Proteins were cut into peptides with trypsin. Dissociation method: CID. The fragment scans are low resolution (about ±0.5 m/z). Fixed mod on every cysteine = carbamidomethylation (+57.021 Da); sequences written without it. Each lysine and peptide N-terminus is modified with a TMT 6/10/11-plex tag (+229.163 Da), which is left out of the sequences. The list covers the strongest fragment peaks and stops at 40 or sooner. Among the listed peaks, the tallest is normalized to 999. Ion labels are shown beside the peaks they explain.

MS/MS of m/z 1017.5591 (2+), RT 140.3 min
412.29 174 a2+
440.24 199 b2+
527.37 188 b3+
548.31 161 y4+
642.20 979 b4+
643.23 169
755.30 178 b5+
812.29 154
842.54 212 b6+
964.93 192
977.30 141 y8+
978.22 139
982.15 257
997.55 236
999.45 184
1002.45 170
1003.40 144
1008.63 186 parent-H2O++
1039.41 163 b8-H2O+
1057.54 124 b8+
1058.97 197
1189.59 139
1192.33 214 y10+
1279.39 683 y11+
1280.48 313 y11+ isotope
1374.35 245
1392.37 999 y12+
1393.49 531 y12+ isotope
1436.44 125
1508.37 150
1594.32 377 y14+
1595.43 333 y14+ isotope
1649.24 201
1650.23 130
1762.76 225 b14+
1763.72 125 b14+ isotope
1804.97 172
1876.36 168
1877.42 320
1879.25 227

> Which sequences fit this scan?
PLSDISSQTQSIYIPR 99%